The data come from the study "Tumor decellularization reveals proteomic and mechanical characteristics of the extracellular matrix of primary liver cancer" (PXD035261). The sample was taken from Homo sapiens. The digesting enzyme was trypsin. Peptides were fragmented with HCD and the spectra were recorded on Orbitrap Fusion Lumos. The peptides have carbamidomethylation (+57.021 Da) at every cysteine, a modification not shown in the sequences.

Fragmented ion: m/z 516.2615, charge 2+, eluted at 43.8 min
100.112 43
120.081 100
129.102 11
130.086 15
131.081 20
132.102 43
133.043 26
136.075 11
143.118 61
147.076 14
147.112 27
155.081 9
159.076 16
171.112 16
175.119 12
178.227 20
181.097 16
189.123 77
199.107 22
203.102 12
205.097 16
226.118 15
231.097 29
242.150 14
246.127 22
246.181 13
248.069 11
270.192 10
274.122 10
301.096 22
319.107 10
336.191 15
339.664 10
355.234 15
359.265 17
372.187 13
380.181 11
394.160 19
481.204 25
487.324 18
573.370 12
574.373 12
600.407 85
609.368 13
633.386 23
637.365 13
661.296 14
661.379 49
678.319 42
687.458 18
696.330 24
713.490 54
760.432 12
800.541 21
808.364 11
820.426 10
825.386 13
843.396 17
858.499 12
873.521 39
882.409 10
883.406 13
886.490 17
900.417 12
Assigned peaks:
y1: 132.102
y2: 189.123
y3: 336.191
b2: 226.118
b7: 696.330
b8: 843.396
b9: 900.417
y2-H2O: 171.112
b5-NH3: 481.204
b7-H2O: 678.319
b8-H2O: 825.386
b9-H2O: 882.409
imm(F): 120.081
Best hit: QPSQGPTFGI, probability 65%
Precursor neutral mass: 1030.508 Da